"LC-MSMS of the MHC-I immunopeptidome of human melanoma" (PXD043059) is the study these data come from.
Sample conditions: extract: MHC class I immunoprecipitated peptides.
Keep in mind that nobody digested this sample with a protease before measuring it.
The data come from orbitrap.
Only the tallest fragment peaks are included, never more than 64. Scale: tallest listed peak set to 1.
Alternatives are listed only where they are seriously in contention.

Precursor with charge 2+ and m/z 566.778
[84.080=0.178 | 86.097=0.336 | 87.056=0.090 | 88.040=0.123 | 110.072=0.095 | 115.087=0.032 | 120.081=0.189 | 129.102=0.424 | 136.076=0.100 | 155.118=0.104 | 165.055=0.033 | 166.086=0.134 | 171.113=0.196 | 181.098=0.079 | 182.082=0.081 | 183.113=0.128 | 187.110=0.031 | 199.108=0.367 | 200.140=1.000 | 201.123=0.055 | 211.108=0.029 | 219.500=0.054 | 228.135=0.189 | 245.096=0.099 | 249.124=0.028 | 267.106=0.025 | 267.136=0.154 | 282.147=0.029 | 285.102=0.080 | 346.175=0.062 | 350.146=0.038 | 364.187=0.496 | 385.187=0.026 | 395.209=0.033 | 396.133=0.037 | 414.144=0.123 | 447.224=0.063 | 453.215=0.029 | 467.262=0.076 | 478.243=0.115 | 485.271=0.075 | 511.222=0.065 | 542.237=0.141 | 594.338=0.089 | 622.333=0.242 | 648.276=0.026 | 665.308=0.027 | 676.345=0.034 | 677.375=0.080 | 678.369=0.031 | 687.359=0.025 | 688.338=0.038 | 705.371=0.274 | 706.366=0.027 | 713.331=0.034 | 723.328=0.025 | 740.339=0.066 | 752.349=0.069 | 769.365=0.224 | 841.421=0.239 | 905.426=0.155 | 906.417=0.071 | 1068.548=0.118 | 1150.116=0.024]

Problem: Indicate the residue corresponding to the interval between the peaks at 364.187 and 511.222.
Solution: The gap is 147.035, which matches methionine (M) with oxidation, residue mass 147.035.

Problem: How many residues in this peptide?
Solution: The peptide is 9 residues long.

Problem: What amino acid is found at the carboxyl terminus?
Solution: Phenylalanine (F)

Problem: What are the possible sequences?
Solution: NLKEHM[Oxidation]PTF [secure]

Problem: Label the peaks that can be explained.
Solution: 166.086 [y_1+]; 267.136 [y_2+]; 364.187 [y_3+]; 511.222 [y_4+]; 648.276 [y_5+]; 905.426 [y_7+]; 453.215 [y_7++]; 228.135 [b_2+]; 485.271 [b_4+]; 622.333 [b_5+]; 769.365 [b_6+]; 385.187 [b_6++]; 249.124 [y_2-H2O+]; 346.175 [y_3-H2O+]; 447.224 [y_4-CH4SO+]; 713.331 [y_6-CH4SO+]; 841.421 [y_7-CH4SO+]; 211.108 [b_2-NH3+]; 467.262 [b_4-H2O+]; 705.371 [b_6-CH4SO+]; 752.349 [b_6-NH3+]; 87.056 [a_1+]; 200.140 [a_2+]; 594.338 [a_5+]; 171.113 [int. PT-CO]; 181.098 [int. PT-H2O]; 199.108 [int. PT]; 245.096 [int. M[Oxidation]P]; 285.102 [int. HM[Oxidation]]; 396.133 [int. EHM[Oxidation]-H2O]; 414.144 [int. EHM[Oxidation]]; 542.237 [int. KEHM[Oxidation]]; 84.080 [imm(K-NH3)]; 86.097 [imm(L/I)]; 110.072 [imm(H)]; 120.081 [imm(F)]